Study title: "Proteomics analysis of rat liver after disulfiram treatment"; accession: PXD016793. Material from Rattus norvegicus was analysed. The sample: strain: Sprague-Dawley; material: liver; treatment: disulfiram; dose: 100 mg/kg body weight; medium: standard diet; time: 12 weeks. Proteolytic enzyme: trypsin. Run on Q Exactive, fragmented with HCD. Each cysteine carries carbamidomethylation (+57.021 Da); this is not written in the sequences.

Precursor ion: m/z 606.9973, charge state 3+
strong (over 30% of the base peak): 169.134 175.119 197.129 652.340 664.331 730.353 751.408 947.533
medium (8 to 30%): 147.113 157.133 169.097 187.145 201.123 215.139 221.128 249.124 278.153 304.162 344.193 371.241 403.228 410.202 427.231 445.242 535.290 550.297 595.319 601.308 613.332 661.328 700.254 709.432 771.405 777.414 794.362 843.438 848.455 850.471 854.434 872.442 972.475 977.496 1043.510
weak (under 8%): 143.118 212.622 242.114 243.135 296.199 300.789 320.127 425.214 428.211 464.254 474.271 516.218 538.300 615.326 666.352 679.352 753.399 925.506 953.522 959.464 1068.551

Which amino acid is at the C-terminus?
Arginine, R.

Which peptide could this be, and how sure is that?
PVFTPATGTPVVGGLSYR
Estimated probability: 99%

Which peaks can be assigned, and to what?
169.097  int(PA)
169.134  a2
175.119  y1
197.129  b2
201.123  int(LS)
221.128  int(FT-CO)
249.124  int(FT)
296.199  int(PVV)
344.193  b3
425.214  y3
427.231  b4-H2O
428.211  int(PATGT)
445.242  b4
474.271  y9++
538.300  y4
595.319  y5
613.332  b6
652.340  y6
679.352  y14-NH3++
751.408  y7
753.399  b8-H2O
771.405  b8
850.471  y8
854.434  b9-H2O
872.442  b9
947.533  y9

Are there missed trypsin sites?
Count: 0.

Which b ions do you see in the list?
b2, b3, b4, b6, b8 and b9.

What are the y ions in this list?
y1, y3, y4, y5, y6, y7, y8 and y9.

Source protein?
Arginase-1 (Arg1, P07824), residues 238 to 255.